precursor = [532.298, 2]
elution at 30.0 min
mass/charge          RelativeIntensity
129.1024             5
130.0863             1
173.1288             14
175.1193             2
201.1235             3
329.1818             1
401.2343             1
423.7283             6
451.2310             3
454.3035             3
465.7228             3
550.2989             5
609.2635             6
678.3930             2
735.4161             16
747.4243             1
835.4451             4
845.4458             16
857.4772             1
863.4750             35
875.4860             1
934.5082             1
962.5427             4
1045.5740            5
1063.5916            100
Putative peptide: TVQGKVFER
ID confidence: 0.99
Other contenders: none
Elemental formula: C47H78N14O14 | Calculated monoisotopic mass: 1062.5822 Da | Intensity explained: 80% | Bond coverage: 7 of 8 | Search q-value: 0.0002 | From protein: Lysozyme C (LYZ, P61626)
Peak assignments: a2 173.1288, y1 175.1193, b2 201.1235, b3 329.1818, y7-NH3^2 423.7283, y3 451.2310, y4 550.2989, y5 678.3930, y6 735.4161, y7 863.4750, y8 962.5427, parent 1063.5916

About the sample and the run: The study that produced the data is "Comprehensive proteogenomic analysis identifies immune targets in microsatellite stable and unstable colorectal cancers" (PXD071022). The sample was prepared from Homo sapiens. Protease treatment was omitted before the peptides were measured. Instrument used: Orbitrap Ascend.